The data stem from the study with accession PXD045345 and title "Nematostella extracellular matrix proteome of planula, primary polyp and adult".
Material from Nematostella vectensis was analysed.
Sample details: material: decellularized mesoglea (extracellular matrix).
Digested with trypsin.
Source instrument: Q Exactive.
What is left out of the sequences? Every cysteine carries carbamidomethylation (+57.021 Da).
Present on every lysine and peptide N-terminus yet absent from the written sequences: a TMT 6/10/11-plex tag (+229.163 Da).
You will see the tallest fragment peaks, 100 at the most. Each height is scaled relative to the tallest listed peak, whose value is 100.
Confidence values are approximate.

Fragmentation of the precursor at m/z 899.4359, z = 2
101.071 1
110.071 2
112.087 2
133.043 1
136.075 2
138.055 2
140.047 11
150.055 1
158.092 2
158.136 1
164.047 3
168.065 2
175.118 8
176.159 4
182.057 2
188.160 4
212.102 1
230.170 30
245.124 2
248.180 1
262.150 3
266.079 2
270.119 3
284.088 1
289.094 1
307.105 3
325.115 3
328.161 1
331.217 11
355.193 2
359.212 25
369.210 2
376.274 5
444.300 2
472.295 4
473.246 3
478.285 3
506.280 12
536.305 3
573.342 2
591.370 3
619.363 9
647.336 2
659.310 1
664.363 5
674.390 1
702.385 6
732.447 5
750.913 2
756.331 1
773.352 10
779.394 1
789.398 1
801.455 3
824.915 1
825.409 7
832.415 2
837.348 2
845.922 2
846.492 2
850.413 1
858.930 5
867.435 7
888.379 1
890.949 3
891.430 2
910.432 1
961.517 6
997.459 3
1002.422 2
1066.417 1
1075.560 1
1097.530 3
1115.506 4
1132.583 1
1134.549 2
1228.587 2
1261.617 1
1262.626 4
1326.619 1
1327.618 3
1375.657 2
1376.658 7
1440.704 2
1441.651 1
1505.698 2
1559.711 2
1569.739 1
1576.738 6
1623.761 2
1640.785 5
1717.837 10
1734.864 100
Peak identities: immonium Q = 101.071, immonium R-NH3 = 112.087, y1-NH3 = 158.092, y1 = 175.118, whole tag = 230.170, y2-NH3 = 245.124, y2 = 262.150, a1 = 331.217, b1 = 359.212, y4-CH4SO = 473.246, a2 = 478.285, b2 = 506.280, a3 = 591.370, b3 = 619.363, y6-CH4SO = 659.310, b4 = 732.447, y7-CH4SO = 773.352, y7 = 837.348, b5 = 846.492, p-CH4SO++ = 867.435, y8-CH4SO = 888.379, b6 = 961.517, y9-CH4SO = 1002.422, y9 = 1066.417, b7 = 1075.560, y10-CH4SO = 1115.506, b8 = 1132.583, y11-CH4SO = 1228.587, b9 = 1261.617, y12-CH4SO = 1375.657, b12 = 1623.761
Best match: EFILNDNGEQM(+15.99)SR
Probability correct: 0.99
Alternatives: none close
Precursor mass error: +0.4 ppm
Share of listed intensity explained: 38%
Cleavages seen: 11 of 12
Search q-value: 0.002
Protein match: Protein SET (NEMVEDRAFT_v1g163440, A7RW70)
Residues: 141-153
Taxon: Nematostella vectensis
Measured neutral mass: 1796.857 Da
Order taken from the database: Q10-M11